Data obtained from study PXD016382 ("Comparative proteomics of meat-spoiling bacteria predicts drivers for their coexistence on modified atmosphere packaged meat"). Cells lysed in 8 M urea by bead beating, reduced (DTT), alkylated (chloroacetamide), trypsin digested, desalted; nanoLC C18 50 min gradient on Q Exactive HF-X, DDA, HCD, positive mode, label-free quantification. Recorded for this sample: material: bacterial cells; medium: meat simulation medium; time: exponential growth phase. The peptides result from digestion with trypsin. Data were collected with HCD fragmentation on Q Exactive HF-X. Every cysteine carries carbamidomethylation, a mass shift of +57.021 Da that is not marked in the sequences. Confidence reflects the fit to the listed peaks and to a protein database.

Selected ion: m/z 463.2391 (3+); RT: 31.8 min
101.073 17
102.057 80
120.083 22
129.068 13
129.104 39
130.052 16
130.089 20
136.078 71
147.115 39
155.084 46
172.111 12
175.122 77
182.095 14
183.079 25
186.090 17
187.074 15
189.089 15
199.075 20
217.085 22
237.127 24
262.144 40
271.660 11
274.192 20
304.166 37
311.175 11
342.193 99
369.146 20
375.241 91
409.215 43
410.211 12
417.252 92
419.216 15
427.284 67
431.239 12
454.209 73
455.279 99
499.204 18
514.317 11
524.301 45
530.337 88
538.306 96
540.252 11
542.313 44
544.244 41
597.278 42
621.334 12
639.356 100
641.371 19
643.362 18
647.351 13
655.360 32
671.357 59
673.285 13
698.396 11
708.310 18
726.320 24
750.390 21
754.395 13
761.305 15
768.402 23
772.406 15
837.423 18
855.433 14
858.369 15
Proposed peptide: KNADDEGQLLER
How sure: almost certain, 99%
Modifications: none; Theoretical neutral mass: 1386.6739 Da; Matched intensity: 22%; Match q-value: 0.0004; Protein: PIN/TRAM domain-containing protein (CKN69_03390, A0A2R7ZR79); Neutral mass: 1386.695 Da; Order taken from the database: K1-D5, G7-Q8
Fragment matches:
- immonium Q, 101.073
- immonium E, 102.057
- y1, 175.122
- y2, 304.166
- y3, 417.252
- y4, 530.337
- b5, 544.244
- y5-NH3, 641.371
- b6, 673.285
- y6-NH3, 698.396
- b8, 858.369